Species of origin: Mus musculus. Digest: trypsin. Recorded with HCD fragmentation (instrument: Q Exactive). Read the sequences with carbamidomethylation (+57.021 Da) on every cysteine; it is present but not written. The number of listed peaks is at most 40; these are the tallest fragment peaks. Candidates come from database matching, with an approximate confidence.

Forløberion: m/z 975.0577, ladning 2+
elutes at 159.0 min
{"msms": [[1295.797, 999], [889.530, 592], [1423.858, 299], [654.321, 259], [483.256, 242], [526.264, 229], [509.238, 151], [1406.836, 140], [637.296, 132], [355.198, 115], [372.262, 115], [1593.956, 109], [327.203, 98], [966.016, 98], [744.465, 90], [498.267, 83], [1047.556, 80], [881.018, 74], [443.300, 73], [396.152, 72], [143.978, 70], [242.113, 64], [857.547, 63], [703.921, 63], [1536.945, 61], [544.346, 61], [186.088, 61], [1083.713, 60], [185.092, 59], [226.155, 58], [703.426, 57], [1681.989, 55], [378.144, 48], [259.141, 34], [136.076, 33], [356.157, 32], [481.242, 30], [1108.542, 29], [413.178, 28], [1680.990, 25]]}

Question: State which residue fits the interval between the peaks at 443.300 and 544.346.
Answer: Taking the difference yields 101.046, in agreement with threonine (T), residue mass 101.048.

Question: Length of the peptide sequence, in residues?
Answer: 19 residues in total.

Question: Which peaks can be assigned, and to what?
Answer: 372.262 [y3] | 443.300 [y4] | 544.346 [y5] | 744.465 [y7] | 857.547 [y8] | 1083.713 [y10] | 1295.797 [y12] | 1423.858 [y13] | 1536.945 [y14] | 1593.956 [y15] | 1680.990 [y16] | 889.530 [y17(2+)] | 356.157 [b4] | 413.178 [b5] | 526.264 [b6] | 654.321 [b7] | 1406.836 [y13-17] | 703.426 [y13-18(2+)] | 703.921 [y13-17(2+)] | 881.018 [y17-17(2+)] | 396.152 [b5-17] | 509.238 [b6-17] | 637.296 [b7-17] | 498.267 [a6] | 185.092 [internal-PS] | 226.155 [internal-PK] | 242.113 [internal-PSG] | 355.198 [internal-PSGI] | 483.256 [internal-PSGIQ]

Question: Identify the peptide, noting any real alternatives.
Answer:
1) GNPSGIQPDLLISLTAPKK (99%)

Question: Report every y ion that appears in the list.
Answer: y3, y4, y5, y7, y8, y10, y12, y13, y14, y15, y16 and y17.

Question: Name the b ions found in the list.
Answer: b4, b5, b6 and b7.